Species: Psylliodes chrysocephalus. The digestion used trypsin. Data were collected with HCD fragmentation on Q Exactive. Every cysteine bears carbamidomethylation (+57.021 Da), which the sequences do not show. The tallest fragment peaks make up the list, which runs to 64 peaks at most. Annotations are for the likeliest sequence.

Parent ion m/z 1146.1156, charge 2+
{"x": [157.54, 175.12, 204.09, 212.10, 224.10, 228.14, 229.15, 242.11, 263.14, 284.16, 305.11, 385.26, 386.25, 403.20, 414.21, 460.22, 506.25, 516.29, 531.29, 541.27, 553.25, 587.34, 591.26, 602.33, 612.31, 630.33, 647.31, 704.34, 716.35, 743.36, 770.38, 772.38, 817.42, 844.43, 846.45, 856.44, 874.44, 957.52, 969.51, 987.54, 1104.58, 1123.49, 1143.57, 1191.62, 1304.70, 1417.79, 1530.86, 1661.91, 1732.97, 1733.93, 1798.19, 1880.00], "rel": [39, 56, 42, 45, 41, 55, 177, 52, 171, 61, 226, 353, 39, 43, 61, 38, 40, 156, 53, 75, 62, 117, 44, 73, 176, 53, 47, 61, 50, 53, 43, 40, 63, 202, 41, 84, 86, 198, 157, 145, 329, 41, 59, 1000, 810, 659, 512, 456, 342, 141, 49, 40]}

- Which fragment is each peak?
  175.12: y1, 385.26: y3, 516.29: y4, 587.34: y5, 844.43: y7, 957.52: y8, 1104.58: y9, 1191.62: y10, 1304.70: y11, 1417.79: y12, 1530.86: y13, 1661.91: y14, 1732.97: y15, 1880.00: y16, 228.14: b3, 630.33: b7, 874.44: b9, 987.54: b10, 541.27: b6-H2O, 612.31: b7-H2O, 743.36: b8-H2O, 856.44: b9-H2O, 969.51: b10-H2O, 602.33: a7, 224.10: int. GPS-H2O, 242.11: int. GPS, 403.20: int. PSFA

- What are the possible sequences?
  GLGPSFAMLLLSFIQEAMPLR (prob. 99%)

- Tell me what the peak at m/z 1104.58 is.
  m/z 1104.58 represents y9, namely the last 9 residues (FIQEAMPLR), charge 1+.

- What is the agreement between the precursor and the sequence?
  Computed m/z 1146.1182, giving -2.2 ppm error.

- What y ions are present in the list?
  y1, y3, y4, y5, y7, y8, y9, y10, y11, y12, y13, y14, y15 and y16.